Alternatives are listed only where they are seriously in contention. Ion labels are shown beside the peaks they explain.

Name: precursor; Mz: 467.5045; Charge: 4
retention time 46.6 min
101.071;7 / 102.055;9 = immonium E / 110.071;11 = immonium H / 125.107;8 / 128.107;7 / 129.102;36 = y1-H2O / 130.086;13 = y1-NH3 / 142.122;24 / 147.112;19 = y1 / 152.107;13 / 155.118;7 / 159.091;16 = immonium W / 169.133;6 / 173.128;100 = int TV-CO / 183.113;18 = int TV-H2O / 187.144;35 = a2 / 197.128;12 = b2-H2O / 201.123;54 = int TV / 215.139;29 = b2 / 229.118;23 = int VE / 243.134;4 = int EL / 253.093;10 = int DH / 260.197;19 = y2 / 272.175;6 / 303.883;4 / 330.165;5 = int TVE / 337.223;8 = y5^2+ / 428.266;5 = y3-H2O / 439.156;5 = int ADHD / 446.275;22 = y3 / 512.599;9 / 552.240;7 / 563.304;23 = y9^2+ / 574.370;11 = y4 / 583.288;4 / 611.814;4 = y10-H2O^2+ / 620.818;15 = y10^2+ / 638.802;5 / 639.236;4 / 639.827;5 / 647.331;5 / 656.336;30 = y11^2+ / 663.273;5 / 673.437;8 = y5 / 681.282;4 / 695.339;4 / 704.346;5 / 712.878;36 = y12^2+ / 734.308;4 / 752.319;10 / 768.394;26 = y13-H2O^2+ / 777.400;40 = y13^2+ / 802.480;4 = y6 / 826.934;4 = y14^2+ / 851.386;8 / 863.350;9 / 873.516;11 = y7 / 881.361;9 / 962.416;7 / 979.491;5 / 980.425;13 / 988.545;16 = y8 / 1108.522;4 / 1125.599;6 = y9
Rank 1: LTVELADHDAEVKWLK (99%)
Modified residues: none | Molecular formula: C85H135N21O26 | Theoretical neutral mass: 1865.9887 Da | Mass error: +0.1 ppm | Share of listed intensity explained: 77% | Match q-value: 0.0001 | Protein: Myosin-binding protein C, cardiac-type (MYBPC3, Q14896) | Neutral mass: 1865.989 Da | Residues the ladder does not order: L1-T2

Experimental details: Material from Homo sapiens was analysed. Proteolysis: trypsin. The spectra come from Q Exactive, and fragmentation was by HCD.